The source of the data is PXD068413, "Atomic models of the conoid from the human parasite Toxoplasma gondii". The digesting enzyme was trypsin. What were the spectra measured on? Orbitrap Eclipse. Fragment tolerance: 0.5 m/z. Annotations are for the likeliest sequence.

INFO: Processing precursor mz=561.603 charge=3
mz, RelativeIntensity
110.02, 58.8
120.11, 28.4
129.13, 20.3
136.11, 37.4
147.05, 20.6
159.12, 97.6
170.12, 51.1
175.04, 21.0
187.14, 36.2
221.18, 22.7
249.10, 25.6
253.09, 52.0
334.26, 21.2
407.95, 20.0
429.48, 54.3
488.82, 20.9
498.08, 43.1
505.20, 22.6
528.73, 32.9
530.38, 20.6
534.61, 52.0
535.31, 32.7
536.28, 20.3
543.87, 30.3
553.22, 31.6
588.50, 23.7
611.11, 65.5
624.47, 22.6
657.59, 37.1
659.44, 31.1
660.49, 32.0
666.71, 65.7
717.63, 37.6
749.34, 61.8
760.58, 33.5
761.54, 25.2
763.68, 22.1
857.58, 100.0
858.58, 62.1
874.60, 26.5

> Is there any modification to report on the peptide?
Yes, the following: oxidation on M2.

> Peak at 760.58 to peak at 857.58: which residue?
The gap comes to 97.00. The residue that fits is proline (P), residue mass 97.05.

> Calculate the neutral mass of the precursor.
The expression (m/z − 1.00728) × 3 evaluates to 1681.787 Da.

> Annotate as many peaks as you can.
mz,ion
110.02,immonium H
159.12,immonium W
175.04,y1
334.26,b2
407.95,y11+++
429.48,y8++
488.82,y9-H2O++
498.08,y9++
588.50,y5
611.11,y11++
659.44,y6
749.34,y13++
760.58,y7
857.58,y8
858.58,y8 isotope

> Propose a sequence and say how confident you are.
WM[Oxidation]EPEHPTAQTAIR 0.99

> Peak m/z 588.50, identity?
Ion y5 is the peak at m/z 588.50: the last 5 residues (QTAIR), charge 1+.

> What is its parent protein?
Uncharacterized protein (TGME49_222350, S8GJP0), residues 139 to 152.

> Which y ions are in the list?
y1, y5, y6, y7, y8, y9, y11 and y13.

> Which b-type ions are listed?
b2.